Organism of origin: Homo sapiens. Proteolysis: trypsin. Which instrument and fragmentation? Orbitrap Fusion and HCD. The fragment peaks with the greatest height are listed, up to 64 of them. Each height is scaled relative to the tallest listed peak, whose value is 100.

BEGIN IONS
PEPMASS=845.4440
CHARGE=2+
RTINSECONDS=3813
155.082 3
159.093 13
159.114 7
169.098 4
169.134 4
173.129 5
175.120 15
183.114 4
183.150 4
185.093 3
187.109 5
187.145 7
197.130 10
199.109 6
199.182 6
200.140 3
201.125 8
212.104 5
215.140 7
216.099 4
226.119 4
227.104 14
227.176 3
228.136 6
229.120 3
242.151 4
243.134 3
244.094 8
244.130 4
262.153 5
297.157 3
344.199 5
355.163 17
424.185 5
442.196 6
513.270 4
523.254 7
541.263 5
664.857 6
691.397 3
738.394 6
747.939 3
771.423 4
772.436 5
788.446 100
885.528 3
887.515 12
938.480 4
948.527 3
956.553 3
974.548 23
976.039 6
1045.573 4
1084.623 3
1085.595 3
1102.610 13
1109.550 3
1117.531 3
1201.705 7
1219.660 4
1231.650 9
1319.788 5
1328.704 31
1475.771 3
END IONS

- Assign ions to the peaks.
  y1 +R (175.12), y6 (691.40), y7 +P (788.45), y8 +V (887.52), y9 +S (974.55), y10 +Q (1102.61), y11 +E (1231.65), y12 +P (1328.70), y12^2+ (664.86), y13 +F (1475.77), y13^2+ (738.39), b2 +LT (215.14), y7-17 (771.42), b2-18 (197.13), b3-18 (344.20), a2 (187.15), internal PG (155.08), internal SV-28 (159.11), internal SV-18 (169.10), internal SV (187.11), internal PE-28 (199.11), internal QS (216.10), internal PGA (226.12), internal PE (227.10), internal LQ (242.15), internal PEQ (355.16), internal PEQS (442.20), internal PEQSV (541.26)

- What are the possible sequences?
  LTFPEQSVPGALQFR (highly likely, 90%)

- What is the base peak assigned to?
  Identity of m/z 788.446: y7 - the last 7 residues (PGALQFR), charge 1+.